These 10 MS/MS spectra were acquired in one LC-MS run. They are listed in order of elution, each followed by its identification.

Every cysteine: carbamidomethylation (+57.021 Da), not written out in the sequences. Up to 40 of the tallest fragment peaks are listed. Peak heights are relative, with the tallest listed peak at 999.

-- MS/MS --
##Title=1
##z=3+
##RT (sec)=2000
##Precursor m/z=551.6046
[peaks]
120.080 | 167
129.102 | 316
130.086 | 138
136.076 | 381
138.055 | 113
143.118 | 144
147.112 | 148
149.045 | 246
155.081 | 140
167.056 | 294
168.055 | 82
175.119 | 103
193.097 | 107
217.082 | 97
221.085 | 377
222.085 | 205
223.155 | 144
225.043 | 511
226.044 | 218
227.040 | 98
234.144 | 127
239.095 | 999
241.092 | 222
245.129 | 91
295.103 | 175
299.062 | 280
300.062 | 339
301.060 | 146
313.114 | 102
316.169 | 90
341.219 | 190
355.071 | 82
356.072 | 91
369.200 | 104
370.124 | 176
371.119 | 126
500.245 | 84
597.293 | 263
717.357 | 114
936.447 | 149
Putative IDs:
1. KSGEPFAPGANPMHGR | highly likely, 90%
Precursor mass error: +1.9 ppm
Intensity explained: 12%
Backbone bonds with an ion: 5 of 15
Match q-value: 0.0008
Interpreted peaks:
y1: 175.119
y3: 369.200
y4: 500.245
y5: 597.293
y9: 936.447
b7: 717.357
imm. F: 120.080

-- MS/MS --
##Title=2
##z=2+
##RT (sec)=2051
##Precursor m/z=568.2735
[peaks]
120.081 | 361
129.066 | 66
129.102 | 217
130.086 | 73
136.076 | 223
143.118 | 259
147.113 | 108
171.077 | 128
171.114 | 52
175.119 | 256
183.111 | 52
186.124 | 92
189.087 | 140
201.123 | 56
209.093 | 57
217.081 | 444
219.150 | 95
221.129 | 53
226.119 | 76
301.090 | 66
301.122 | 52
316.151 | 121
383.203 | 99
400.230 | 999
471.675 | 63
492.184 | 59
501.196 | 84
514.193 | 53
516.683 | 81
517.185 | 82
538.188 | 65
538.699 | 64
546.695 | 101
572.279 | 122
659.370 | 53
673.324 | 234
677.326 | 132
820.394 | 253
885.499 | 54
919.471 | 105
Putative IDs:
1. TDVFTGDPQR | almost certain, 99%
Precursor mass error: +1.7 ppm
Intensity explained: 56%
Backbone bonds with an ion: 6 of 9
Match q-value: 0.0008
Interpreted peaks:
y1: 175.119
y3: 400.230
y5: 572.279
y6: 673.324
y7: 820.394
y8: 919.471
b2: 217.081
b3: 316.151
y3-NH3: 383.203
a2: 189.087
int. PQ: 226.119
imm. F: 120.081

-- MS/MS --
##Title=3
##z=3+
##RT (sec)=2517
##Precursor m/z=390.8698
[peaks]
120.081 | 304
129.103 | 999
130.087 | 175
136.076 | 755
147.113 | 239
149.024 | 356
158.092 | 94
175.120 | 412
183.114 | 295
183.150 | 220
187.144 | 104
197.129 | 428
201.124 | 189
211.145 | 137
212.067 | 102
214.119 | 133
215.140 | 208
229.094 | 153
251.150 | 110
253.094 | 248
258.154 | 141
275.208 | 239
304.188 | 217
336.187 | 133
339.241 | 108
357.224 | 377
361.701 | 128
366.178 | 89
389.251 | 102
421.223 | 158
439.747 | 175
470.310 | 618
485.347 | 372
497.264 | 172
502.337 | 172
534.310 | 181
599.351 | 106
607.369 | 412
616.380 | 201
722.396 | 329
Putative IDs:
1. LDGVDHLVM[+15.9949]R | highly likely, 90%
Precursor mass error: +1.1 ppm
Intensity explained: 32%
Backbone bonds with an ion: 4 of 9
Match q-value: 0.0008
Interpreted peaks:
y1: 175.120
y3: 421.223
y4: 534.310
y5 2+: 336.187
y1-NH3: 158.092
y2-CH4SO: 258.154
y3-CH4SO: 357.224
y4-CH4SO: 470.310
y5-CH4SO: 607.369
y5-CH4SO 2+: 304.188
y6-CH4SO: 722.396
a2: 201.124

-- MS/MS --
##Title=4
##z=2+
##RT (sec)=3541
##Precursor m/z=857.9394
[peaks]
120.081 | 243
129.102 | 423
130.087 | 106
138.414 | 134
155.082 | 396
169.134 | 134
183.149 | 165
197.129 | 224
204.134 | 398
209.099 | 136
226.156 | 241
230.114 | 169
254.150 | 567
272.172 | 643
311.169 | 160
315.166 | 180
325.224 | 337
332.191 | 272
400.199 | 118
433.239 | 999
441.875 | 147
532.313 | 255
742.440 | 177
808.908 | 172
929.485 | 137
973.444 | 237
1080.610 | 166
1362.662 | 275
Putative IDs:
1. VPGVGTSCTNPLVTQGK | almost certain, 99%
Precursor mass error: -4.5 ppm
Intensity explained: 68%
Backbone bonds with an ion: 8 of 16
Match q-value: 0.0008
Interpreted peaks:
y2: 204.134
y3: 332.191
y4: 433.239
y5: 532.313
y7: 742.440
y13: 1362.662
b2: 197.129
b3: 254.150
b10: 973.444
y1-H2O: 129.102
y1-NH3: 130.087
y3-NH3: 315.166
a2: 169.134
a3: 226.156
int. PG: 155.082
int. TQ: 230.114
int. PGVG: 311.169

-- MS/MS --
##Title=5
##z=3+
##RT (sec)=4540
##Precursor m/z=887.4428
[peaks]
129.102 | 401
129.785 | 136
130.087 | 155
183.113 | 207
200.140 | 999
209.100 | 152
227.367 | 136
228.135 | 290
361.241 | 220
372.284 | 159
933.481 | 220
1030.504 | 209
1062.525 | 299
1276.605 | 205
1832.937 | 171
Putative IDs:
1. NIESEKDLTPEKDVESEENLTLK | highly likely, 90%
Precursor mass error: -0.4 ppm
Intensity explained: 76%
Backbone bonds with an ion: 6 of 22
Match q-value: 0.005
Interpreted peaks:
y3: 361.241
y8: 933.481
y9: 1062.525
y11: 1276.605
b2: 228.135
b9: 1030.504
y1-H2O: 129.102
y1-NH3: 130.087
a2: 200.140

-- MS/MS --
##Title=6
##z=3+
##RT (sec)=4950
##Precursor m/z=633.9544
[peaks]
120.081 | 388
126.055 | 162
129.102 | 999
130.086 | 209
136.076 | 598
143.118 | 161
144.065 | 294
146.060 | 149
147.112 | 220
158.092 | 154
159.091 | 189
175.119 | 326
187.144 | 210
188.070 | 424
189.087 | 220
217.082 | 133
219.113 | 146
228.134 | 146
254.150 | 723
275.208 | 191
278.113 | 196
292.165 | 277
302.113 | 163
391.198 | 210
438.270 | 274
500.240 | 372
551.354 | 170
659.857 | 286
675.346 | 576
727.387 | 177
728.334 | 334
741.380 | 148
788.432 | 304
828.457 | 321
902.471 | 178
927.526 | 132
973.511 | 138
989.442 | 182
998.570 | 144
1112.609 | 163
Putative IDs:
1. DTIDSLHEFNPMMGHR | highly likely, 90%
Precursor mass error: +0.5 ppm
Intensity explained: 20%
Backbone bonds with an ion: 5 of 15
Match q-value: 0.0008
Interpreted peaks:
y1: 175.119
y4: 500.240
y6: 728.334
y8: 989.442
b2: 217.082
y1-NH3: 158.092
a2: 189.087
imm. F: 120.081
Likely interfering peptide: KAFAEGAINAVNYIYKK/3 at m/z 634.02, with y1 147.112, y2 275.208, y3 438.270, y4 551.354, b7 675.346, b8 788.432, y6 828.457, b9 902.471, y7 927.526, b10 973.511, y8 998.570, y9 1112.609

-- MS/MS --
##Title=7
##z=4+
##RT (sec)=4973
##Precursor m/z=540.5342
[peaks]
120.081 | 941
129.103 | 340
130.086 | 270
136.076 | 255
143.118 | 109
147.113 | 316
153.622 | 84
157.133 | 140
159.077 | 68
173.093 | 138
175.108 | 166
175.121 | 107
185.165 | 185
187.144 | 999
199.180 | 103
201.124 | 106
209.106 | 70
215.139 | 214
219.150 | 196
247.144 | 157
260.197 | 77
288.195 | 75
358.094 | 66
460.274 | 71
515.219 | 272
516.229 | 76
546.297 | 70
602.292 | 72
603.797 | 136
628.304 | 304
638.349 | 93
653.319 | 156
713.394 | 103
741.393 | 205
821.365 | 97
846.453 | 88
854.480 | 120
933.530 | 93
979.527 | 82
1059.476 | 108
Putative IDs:
1. NREDILLVSDSAHALGASYK | highly likely, 90%
Precursor mass error: +2.7 ppm
Intensity explained: 36%
Backbone bonds with an ion: 8 of 19
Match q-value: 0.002
Interpreted peaks:
y1: 147.113
y6: 638.349
y8: 846.453
y12 2+: 603.797
y13 2+: 653.319
b4: 515.219
b5: 628.304
b6: 741.393
b7: 854.480
y1-H2O: 129.103
y1-NH3: 130.086
a6: 713.394
imm. Y: 136.076

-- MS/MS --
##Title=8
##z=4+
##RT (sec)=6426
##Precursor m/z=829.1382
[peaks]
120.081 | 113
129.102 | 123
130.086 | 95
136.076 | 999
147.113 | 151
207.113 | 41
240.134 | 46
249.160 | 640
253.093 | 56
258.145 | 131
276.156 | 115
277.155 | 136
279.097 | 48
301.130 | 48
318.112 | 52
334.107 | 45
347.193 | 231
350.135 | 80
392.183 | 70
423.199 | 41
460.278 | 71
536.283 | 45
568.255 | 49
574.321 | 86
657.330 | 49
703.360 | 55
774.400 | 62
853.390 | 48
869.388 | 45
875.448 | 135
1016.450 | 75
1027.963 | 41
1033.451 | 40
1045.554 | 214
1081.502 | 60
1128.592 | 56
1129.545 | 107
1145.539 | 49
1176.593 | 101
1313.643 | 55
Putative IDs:
1. LVDSM[+15.9949]IEDGLWDAFNDYHMGITAENLAEK | highly likely, 85%
2. something unlisted | less likely, 15%
Precursor mass error: +8.5 ppm
Intensity explained: 62%
Backbone bonds with an ion: 12 of 28
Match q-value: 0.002
Interpreted peaks:
y1: 147.113
y2: 276.156
y3: 347.193
y4: 460.278
y5: 574.321
y6: 703.360
y7: 774.400
y8: 875.448
y10: 1045.554
y11: 1176.593
y12: 1313.643
y12 2+: 657.330
y15 2+: 853.390
y1-H2O: 129.102
y1-NH3: 130.086
y2-H2O: 258.145
int. DY: 279.097
int. YH: 301.130
imm. F: 120.081
imm. Y: 136.076

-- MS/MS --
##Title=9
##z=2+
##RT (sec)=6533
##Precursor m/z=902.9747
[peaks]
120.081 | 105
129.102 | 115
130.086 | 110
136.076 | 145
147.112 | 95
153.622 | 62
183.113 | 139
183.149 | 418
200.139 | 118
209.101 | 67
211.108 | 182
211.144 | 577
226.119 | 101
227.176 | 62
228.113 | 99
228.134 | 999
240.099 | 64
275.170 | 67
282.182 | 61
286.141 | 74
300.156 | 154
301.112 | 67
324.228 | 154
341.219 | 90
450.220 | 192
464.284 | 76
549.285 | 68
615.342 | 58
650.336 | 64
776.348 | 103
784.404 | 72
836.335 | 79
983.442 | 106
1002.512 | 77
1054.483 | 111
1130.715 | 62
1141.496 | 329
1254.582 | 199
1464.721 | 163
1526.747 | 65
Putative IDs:
1. LNIPLISASMDTVTDSK | almost certain, 99%
Precursor mass error: +3.3 ppm
Intensity explained: 70%
Backbone bonds with an ion: 10 of 16
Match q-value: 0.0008
Interpreted peaks:
y1: 147.112
y4: 450.220
y5: 549.285
y6: 650.336
y9: 983.442
y10: 1054.483
y11: 1141.496
y12: 1254.582
y14: 1464.721
b2: 228.134
b3: 341.219
y1-H2O: 129.102
y1-NH3: 130.086
b2-NH3: 211.108
a2: 200.139
int. IP-CO: 183.149
int. IP: 211.144
int. LI: 227.176
int. IPL: 324.228

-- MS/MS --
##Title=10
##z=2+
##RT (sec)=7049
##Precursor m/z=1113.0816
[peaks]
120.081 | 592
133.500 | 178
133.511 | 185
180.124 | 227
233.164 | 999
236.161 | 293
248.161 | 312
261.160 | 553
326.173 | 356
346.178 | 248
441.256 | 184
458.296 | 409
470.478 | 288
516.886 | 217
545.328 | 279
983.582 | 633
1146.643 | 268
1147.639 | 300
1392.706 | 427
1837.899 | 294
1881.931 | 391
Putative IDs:
1. FIQPTFVMDYPVEISPLTK | highly likely, 90%
Precursor mass error: -0.1 ppm
Intensity explained: 70%
Backbone bonds with an ion: 7 of 18
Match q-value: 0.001
Interpreted peaks:
y2: 248.161
y4: 458.296
y5: 545.328
y9: 983.582
y10: 1146.643
y12: 1392.706
b2: 261.160
a2: 233.164
int. PVE: 326.173
int. PTF: 346.178
imm. F: 120.081
y10 M+1: 1147.639

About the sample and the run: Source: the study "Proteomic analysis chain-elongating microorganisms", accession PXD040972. A chain-elongating enrichment culture dominated by Clostridium kluyveri was grown in batch bioreactors with ethanol as the only substrate (or with added acetate or butyrate) to test whether the catabolic stoichiometry shifts, for example to direct ethanol-to-hexanoate conversion. Whole-cell shotgun proteomics compared biomass from the inoculum with samples taken at the start of later metabolic phases of the ethanol-only batch, each injected in technical replicate. Proteolytic enzyme: trypsin. The instrument was Q Exactive, and the fragmentation method was HCD.